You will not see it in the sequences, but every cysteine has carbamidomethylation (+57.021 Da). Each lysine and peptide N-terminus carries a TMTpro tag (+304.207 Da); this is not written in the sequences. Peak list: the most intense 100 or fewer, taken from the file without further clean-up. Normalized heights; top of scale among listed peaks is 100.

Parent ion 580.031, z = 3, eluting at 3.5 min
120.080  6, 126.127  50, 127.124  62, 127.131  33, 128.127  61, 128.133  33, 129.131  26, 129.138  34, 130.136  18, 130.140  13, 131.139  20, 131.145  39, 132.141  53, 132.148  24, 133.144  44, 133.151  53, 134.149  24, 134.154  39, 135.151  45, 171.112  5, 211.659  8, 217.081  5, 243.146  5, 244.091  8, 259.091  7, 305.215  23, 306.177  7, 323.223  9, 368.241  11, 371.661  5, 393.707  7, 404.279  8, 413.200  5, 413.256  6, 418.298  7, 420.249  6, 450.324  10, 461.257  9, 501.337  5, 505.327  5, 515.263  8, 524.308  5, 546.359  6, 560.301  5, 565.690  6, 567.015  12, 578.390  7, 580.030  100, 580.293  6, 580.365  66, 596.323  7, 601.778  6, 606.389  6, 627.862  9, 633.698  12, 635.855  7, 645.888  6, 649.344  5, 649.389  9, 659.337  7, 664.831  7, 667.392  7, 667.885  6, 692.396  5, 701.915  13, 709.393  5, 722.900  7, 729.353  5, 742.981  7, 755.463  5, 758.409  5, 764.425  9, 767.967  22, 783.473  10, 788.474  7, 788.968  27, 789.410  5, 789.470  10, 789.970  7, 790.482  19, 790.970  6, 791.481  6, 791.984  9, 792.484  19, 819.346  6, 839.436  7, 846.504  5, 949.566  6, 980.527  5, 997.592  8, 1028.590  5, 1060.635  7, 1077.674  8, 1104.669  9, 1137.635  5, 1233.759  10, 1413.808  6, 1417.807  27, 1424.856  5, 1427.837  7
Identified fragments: y4(2+) 368.241, y7 1077.674, y9 1233.759, b1 404.279, b2 505.327, b8 1060.635, y5-NH3 846.504, precursor(3+) 580.030, cleaved tag 305.215, reporter 126.127, reporter 127.124, reporter 127.131, reporter 128.127, reporter 128.133, reporter 129.131, reporter 129.138, reporter 130.136, reporter 130.140, reporter 131.139, reporter 131.145, reporter 132.141, reporter 132.148, reporter 133.144, reporter 133.151, reporter 134.149, reporter 134.154, reporter 135.151, precursor(3+)+i 580.365
Likeliest peptide: VTGVITQGAKR (prob. 90%)
PTMs: only the fixed ones; Theoretical neutral mass: 1737.0758 Da; Matched intensity: 61%; Cleavages seen: 5 of 10; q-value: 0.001; Taxon: Homo sapiens; Observed mass: 1737.071 Da

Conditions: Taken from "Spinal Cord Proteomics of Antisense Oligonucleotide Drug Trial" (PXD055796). The sample was obtained from Homo sapiens. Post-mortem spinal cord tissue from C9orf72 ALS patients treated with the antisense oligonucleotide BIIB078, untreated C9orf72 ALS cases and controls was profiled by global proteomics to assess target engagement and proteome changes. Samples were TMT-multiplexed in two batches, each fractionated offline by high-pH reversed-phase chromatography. Recorded for this sample: run type: fraction series; material: spinal cord tissue; extract: high-pH reversed-phase peptide fraction; fraction: 28. The proteins were cleaved with trypsin. Instrument: Orbitrap Astral; fragmentation: HCD.